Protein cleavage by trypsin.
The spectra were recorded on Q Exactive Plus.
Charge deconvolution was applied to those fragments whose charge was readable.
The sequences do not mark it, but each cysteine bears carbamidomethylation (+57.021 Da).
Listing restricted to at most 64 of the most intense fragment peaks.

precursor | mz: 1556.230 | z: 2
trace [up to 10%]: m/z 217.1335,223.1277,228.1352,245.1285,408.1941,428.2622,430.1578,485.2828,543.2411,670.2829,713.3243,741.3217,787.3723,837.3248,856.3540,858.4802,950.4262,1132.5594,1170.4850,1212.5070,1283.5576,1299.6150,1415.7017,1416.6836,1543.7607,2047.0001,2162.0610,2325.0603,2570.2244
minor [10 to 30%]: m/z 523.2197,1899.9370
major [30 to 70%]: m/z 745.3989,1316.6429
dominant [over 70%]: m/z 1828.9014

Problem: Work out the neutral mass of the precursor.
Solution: 3110.445 Da, which is the difference m/z − 1.00728 multiplied by 2.

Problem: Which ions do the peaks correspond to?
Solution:
ion	m/z
y4+	428.2622
y5+	485.2828
y7+	745.3989
y8+	858.4802
y10+	1132.5594
y12+	1316.6429
y13+	1415.7017
y15+	1543.7607
y18+	1828.9014
y19+	1899.9370
y20+	2047.0001
y21+	2162.0610
y22+	2325.0603
b2+	228.1352
b5+	543.2411
b7+	787.3723
b8+	950.4262
b10+	1212.5070
b11+	1283.5576
y12-NH3+	1299.6150
int(PF-CO)	217.1335
int(PF)	245.1285
int(PFY)	408.1941
int(NAED)	430.1578
int(DPFY)	523.2197
int(PFYDF)	670.2829
int(PFYDFA)	741.3217

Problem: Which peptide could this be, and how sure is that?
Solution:
* INAEDPFYDFAPSTGAVPSCNIPYGPGVR [0.99]

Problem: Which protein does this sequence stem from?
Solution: Acetyl-CoA/propionyl-CoA carboxylase, biotin carboxylation subunit (accC, A0A060HJZ9), residues 342 to 370.

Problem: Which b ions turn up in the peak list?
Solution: b2, b5, b7, b8, b10 and b11.

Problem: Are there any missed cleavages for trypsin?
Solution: There are none.